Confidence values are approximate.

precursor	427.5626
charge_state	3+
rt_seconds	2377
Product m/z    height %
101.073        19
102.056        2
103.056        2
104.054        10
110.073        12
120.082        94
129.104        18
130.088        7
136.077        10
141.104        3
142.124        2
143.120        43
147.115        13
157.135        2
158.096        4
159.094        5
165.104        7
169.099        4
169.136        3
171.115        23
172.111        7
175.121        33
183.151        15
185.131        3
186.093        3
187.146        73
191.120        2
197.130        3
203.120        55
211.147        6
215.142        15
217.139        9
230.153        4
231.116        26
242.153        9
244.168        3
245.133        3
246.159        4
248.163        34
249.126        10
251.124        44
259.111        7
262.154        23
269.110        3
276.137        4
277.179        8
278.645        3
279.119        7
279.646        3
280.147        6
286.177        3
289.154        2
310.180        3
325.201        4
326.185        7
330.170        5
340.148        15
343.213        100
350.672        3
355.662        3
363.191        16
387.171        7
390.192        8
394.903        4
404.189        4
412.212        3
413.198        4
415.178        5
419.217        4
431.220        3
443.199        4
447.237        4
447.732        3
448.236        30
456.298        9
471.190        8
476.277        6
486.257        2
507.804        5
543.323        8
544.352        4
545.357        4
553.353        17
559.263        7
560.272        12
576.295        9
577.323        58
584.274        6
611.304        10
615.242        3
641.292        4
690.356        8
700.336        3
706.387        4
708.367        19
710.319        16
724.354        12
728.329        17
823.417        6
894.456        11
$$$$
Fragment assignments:
y1 +R	175.121
y2 +A	246.159
y3 +P	343.213
y3++	172.111
y4 +L	456.298
y5 +P	553.353
y5++	277.179
b3 +MAH	340.148
b4 +M	471.190
b5 +I	584.274
b6 +G	641.292
b7 +S	728.329
b8++ +P	413.198
y1-NH3	158.096
y3-H2O	325.201
y3-NH3	326.185
b7-H2O	710.319
b7-H2O++	355.662
b8-H2O++	404.189
a7	700.336
imm M	104.054
imm H	110.073
Top hit: MAHMIGSPLPAR
P(correct): 99%
Runners-up: none
Modifications: none; Elemental formula: C55H93N17O14S2; Calculated monoisotopic mass: 1279.6529 Da; Intensity explained: 24%; Backbone bonds with an ion: 9 of 11; Observed mass: 1279.666 Da

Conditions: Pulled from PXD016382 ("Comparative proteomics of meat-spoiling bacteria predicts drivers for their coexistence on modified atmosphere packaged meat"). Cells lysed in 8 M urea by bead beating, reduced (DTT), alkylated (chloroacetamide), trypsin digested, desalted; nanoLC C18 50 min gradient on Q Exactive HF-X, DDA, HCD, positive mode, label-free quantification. Experimental condition: material: bacterial cells; medium: meat simulation medium; time: exponential growth phase. Digestion: trypsin. Instrument used: Q Exactive HF-X. Fragmentation used: HCD.